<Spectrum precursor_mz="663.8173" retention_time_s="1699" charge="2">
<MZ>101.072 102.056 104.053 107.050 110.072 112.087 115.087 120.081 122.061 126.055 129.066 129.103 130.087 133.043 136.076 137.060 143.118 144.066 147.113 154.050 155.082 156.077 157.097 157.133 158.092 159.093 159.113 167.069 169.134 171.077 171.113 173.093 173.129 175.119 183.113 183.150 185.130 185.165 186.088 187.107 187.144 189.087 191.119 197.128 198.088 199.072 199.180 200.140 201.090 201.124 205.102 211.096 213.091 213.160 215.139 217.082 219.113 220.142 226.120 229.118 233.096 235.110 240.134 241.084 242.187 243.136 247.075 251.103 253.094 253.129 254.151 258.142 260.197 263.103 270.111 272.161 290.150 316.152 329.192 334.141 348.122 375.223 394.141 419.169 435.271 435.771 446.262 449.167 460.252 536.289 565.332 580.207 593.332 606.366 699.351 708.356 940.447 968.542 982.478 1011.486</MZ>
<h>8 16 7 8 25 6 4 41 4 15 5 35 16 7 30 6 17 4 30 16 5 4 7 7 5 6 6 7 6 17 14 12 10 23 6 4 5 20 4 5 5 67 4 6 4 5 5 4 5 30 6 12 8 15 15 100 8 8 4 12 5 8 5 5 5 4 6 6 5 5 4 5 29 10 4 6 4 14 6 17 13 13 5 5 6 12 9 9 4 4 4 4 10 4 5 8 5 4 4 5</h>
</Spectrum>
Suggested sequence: SEVATMDFADLK
Estimated confidence: 99%
Calculated mass: 1325.6173 Da | Mass error: +2.1 ppm | Matched intensity: 43% | Bond coverage: 9 of 11 | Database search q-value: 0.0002 | Source protein: Altered inheritance of mitochondria protein 9, mitochondrial (AIM9, P40053) | Protein positions: 186-197 | Organism: Saccharomyces cerevisiae | Measured neutral mass: 1325.620 Da
Labelled peaks:
102.056: E immonium
104.053: M immonium
120.081: F immonium
129.103: y1-H2O
130.087: y1-NH3
147.113: y1
189.087: a2
199.072: b2-H2O
217.082: b2
242.187: y2-H2O
254.151: int VAT-H2O
260.197: y2
272.161: int VAT
316.152: b3
334.141: int DFA
348.122: int TMD
375.223: y3
394.141: int MDF
446.262: y4
449.167: int DFAD
593.332: y5
708.356: y6
940.447: y8
1011.486: y9

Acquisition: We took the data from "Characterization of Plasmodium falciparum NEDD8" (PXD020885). The sample analysed here came from Saccharomyces cerevisiae. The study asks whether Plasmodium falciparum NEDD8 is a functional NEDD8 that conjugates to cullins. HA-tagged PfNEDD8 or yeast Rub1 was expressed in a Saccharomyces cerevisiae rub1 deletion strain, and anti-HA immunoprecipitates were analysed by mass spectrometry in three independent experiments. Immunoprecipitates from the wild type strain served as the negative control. The sample: strain: BY4741; material: anti-HA immunoprecipitate of cell lysate; genotype: rub1 deletion expressing HA-tagged P. falciparum NEDD8; treatment: anti-HA immunoprecipitation; medium: YPD; extract: in-gel tryptic digest. Proteins were cut into peptides with trypsin. Instrument: Q Exactive HF, HCD.